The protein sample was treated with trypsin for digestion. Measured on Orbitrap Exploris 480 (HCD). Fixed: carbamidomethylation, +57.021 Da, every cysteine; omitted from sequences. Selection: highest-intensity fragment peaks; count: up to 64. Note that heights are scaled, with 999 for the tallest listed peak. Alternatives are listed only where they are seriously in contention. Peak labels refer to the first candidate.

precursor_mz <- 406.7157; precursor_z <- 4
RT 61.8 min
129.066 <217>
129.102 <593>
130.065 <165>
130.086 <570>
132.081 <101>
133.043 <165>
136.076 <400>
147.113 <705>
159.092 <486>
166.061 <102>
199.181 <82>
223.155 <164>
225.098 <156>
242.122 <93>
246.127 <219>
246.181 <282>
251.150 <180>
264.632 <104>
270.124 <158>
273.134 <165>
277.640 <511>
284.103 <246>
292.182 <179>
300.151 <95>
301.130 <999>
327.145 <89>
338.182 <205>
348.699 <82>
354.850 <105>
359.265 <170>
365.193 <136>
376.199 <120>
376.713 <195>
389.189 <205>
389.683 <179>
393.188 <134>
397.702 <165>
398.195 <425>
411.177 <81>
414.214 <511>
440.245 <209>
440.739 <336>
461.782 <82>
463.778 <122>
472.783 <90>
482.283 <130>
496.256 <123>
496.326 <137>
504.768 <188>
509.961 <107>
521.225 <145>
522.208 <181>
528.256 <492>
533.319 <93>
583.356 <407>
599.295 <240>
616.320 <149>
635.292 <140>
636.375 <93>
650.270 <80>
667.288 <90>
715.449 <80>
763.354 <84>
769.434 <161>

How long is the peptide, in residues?
The peptide has 13 residues.

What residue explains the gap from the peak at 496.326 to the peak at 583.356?
Taking the difference yields 87.030, in agreement with serine (S), residue mass 87.032.

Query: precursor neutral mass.
Applying (m/z − 1.00728) × 4 yields 1622.834 Da.

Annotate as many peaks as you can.
ion	m/z
y1	147.11
y2	246.18
y3	359.27
y4	496.33
y5	583.36
y5^2	292.18
y6	769.43
b2	301.13
b3	414.21
b4	528.26
b4^2	264.63
b5	599.30
b5^2	300.15
y1-18	129.10
y1-17	130.09
y7-18^2	440.25
y7-17^2	440.74
y8-17^2	504.77
a2	273.13
int HI-28	223.16
int SH	225.10
int HI	251.15
int SHI	338.18
int HIN	365.19
int WSH	411.18
imm. Y	136.08
imm. W	159.09

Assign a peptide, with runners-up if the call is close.
YHINAQQWSHIVK
How sure: 0.99